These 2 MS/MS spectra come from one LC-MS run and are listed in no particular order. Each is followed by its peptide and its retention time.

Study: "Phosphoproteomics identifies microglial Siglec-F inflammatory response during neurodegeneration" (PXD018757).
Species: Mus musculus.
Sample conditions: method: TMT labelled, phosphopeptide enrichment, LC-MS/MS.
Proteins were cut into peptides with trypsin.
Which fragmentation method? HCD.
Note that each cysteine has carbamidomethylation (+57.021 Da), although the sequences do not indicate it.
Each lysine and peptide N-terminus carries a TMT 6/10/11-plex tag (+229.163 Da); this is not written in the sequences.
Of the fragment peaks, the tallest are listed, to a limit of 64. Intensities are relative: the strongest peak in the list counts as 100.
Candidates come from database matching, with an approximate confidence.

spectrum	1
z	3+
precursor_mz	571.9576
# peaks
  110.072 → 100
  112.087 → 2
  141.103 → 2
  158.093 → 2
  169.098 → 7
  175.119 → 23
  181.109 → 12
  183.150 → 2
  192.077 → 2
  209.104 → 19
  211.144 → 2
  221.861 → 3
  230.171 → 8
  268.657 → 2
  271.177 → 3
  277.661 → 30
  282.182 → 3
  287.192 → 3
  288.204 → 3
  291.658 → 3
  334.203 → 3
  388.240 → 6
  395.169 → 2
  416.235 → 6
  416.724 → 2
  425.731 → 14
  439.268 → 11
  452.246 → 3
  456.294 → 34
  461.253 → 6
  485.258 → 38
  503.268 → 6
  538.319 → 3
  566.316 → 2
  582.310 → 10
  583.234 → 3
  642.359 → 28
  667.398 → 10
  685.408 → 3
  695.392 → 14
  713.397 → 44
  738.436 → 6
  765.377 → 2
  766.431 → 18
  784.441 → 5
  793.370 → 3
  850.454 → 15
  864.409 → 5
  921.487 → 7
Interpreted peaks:
175.119 y1 +R
288.204 y2 +L
456.294 y4 +PA
642.359 y6 +GE
713.397 y7 +A
850.454 y8 +H
425.731 y8(2+)
921.487 y9 +A
461.253 y9(2+)
566.316 y11(2+) +PL
287.192 b1 +G
416.235 b2 +E
583.234 b3 +S(+79.97)
793.370 b5 +PL
864.409 b6 +A
158.093 y1-NH3
271.177 y2-NH3
439.268 y4-NH3
416.724 y8-H2O(2+)
485.258 b3-H3PO4
582.310 b4-H3PO4
695.392 b5-H3PO4
766.431 b6-H3PO4
452.246 b7-H3PO4(2+)
388.240 a2
765.377 a5
141.103 internal PA-CO
169.098 internal PA
181.109 internal AH-CO
183.150 internal PL-CO
209.104 internal AH
211.144 internal PL
282.182 internal PLA
395.169 internal HAGE
110.072 imm. H
112.087 imm. R-NH3
230.171 intact tag
Rank 1: GES(+79.97)PLAHAGEPALR
Est. probability: 99%
Alternatives: -
Recorded at 80.1 min

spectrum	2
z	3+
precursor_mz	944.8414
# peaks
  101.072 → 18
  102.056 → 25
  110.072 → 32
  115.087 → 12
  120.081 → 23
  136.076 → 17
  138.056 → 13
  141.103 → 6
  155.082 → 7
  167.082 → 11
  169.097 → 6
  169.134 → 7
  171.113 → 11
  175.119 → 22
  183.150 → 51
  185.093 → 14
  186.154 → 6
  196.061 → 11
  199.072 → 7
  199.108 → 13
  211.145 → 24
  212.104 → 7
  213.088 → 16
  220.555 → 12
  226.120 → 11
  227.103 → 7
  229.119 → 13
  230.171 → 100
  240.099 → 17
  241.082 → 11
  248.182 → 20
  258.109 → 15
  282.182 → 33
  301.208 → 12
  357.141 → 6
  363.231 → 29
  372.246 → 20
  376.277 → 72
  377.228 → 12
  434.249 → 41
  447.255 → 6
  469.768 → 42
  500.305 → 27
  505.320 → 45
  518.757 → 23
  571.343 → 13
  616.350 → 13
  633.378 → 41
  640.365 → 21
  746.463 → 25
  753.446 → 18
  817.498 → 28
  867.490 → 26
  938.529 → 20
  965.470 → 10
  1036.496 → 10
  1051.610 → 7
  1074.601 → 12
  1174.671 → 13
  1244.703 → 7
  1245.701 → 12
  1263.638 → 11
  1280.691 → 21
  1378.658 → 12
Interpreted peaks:
376.277 y1 +K
505.320 y2 +E
633.378 y3 +Q
746.463 y4 +L
817.498 y5 +A
1074.601 y7 +EQ
1244.703 y9 +AV
301.208 b1 +A
372.246 b2 +A
500.305 b3 +Q
571.343 b4 +A
965.470 b7 +S(+79.97)LN
1036.496 b8 +A
1263.638 b10 +LN
1378.658 b11 +D
616.350 y3-NH3
640.365 b5-H3PO4
753.446 b6-H3PO4
867.490 b7-H3PO4
938.529 b8-H3PO4
1051.610 b9-H3PO4
1280.691 b11-H3PO4
282.182 internal PIA
101.072 imm. Q
102.056 imm. E
230.171 intact tag
Rank 1: AAQAS(+79.97)LNALNDPIAVEQALQEK
Est. probability: 99%
Alternatives: -
Recorded at 141.1 min